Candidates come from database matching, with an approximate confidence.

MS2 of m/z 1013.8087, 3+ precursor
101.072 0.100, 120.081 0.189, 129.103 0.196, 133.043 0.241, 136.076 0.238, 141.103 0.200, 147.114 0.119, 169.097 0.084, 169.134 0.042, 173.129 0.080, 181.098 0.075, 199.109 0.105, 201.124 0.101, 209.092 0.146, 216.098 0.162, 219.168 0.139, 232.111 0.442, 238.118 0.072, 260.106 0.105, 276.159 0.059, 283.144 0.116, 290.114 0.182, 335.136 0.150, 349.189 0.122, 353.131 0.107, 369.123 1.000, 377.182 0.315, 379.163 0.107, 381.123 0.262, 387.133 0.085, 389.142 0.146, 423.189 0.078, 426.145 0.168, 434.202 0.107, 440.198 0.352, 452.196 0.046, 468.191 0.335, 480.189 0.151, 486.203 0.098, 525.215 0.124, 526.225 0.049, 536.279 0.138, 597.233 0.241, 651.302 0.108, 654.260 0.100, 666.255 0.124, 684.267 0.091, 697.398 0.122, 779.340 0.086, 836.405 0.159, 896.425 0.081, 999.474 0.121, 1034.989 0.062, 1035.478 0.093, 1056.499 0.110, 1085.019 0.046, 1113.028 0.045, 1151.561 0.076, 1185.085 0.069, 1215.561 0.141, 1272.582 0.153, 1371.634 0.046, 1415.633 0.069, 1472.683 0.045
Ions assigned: 147.114 = y1 +K, 276.159 = y2 +E, 423.189 = y3 +M[Oxidation], 536.279 = y4 +L, 651.302 = y5 +D, 836.405 = y7 +GK, 999.474 = y8 +Y, 1272.582 = y10 +TD[Carbamidomethyl], 1371.634 = y11 +V, 1472.683 = y12 +T, 1113.028 = y18²⁺, 387.133 = b3 +EPC[Carbamidomethyl], 486.203 = b4 +V, 129.103 = y1-H2O, 209.092 = b2-H2O, 369.123 = b3-H2O, 468.191 = b4-H2O, 597.233 = b5-H2O, 684.267 = b6-H2O, 896.425 = b8-H2O, 199.109 = a2, 349.189 = YGK internal, 377.182 = FQT internal, 379.163 = SQY internal, 101.072 = imm Q, 120.081 = imm F, 133.043 = imm C(cam), 136.076 = imm Y
Peptide candidates:
#1 EPC[Carbamidomethyl]VESLVSQYFQTVTD[Carbamidomethyl]YGKDLM[Oxidation]EK, 50%
#2 EPC[Carbamidomethyl]VESLVSQYFQTVTDYGK[Carbamidomethyl]DLM[Oxidation]EK, 20%
Neutral mass: 3038.404 Da

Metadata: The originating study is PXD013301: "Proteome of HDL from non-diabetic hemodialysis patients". The specimen is from Homo sapiens. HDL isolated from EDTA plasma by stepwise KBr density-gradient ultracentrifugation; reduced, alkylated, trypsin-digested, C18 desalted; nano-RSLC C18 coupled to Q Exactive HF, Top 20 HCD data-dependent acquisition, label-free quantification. Experimental condition: material: HDL from plasma; clinical group: healthy control (potential kidney donor). The peptides come from proteins digested with trypsin.